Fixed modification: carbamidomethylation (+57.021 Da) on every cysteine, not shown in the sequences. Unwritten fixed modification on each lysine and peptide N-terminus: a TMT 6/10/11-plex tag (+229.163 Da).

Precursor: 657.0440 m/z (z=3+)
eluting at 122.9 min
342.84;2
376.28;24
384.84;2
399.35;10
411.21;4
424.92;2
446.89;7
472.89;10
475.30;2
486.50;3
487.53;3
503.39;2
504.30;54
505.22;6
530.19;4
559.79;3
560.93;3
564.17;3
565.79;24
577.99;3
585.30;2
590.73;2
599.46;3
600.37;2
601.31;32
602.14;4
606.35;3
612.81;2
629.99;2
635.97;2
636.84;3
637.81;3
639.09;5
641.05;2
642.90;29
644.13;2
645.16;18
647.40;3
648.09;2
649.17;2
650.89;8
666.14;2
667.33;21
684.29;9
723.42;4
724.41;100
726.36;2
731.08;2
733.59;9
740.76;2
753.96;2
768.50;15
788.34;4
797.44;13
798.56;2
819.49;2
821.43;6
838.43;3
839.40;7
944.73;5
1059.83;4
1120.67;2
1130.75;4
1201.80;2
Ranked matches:
- AVNAVLFDAATYQK | almost certain, 99%
Mods: only the fixed ones; Calculated monoisotopic mass: 1968.1086 Da; Precursor mass error: +0.8 ppm; Intensity explained: 72%; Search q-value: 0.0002; Protein match: 40S ribosomal protein S25 (PAPYR_1812, A0ABQ8UUD8); Location: 31-44; Species: Paratrimastix pyriformis; Order taken from the database: A1-A4, D8-A9
Peak labels: 376.28 (y1), 399.35 (b6(2+)), 472.89 (b7(2+)), 504.30 (y2), 505.22 (y2 M+1), 565.79 (b9(2+)), 585.30 (b4), 601.31 (b10(2+)), 642.90 (b11-18(2+)), 667.33 (y3), 684.29 (b5), 724.41 (b12-18(2+)), 733.59 (b12(2+)), 768.50 (y4), 788.34 (b13-18(2+)), 797.44 (b6), 798.56 (b6 M+1), 821.43 (y5-18), 839.40 (y5)

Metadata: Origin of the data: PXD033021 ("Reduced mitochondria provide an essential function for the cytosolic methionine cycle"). The analysed material came from Paratrimastix pyriformis. Conditions of this sample: material: cells; tmt channels: differential centrifugation subcellular fractions (LOPIT). The protease used was trypsin. Instrument = Orbitrap Fusion; fragmentation = CID. Fragment m/z values are accurate only to about 0.5.